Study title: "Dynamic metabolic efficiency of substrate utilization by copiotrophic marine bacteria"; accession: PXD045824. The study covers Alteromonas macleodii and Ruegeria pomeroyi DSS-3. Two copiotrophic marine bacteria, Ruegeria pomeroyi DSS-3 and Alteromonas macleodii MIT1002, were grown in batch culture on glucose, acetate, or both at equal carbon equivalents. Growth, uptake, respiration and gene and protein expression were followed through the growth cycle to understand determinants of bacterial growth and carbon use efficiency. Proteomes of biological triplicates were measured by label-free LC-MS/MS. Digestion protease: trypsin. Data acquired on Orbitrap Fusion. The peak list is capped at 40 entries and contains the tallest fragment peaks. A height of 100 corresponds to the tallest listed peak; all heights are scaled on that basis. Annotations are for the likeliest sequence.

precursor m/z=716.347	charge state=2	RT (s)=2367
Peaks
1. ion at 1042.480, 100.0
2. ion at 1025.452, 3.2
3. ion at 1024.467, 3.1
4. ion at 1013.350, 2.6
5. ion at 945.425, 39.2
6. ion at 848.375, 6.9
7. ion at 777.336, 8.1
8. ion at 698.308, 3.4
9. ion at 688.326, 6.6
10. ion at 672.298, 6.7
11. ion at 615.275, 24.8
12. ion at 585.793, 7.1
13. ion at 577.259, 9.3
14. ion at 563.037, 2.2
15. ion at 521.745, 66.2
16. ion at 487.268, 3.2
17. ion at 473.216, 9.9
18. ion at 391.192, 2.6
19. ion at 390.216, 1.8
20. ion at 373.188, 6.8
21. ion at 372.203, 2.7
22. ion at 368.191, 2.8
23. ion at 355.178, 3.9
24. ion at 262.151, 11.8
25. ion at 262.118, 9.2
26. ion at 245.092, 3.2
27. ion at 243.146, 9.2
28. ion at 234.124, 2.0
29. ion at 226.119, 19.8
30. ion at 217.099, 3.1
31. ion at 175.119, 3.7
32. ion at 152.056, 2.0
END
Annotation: 1042.480 is y10+, 521.745 is y10++, 945.425 is y9+, 262.151 is y2+, 473.216 is y9++, 577.259 is y5+, 243.146 is int. NK, 262.118 is b2+, 777.336 is y7+, 585.793 is y11++, 848.375 is y8+, 373.188 is b3-NH3+, 175.119 is y1+, 245.092 is b2-NH3+, 1025.452 is y10-NH3+, 487.268 is b4+, 1024.467 is b10-NH3+, 372.203 is b3-H2O+, 391.192 is y3+, 234.124 is a2+, 390.216 is b3+
Top hit: FNKPPAAEGEESR [99%]
Mods: none
Elemental formula: C61H94N18O22
Monoisotopic mass: 1430.6790 Da
Matched intensity: 80%
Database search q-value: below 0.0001
Source protein: Pterin-binding enzyme domain protein (SPO1863, Q5LSA5)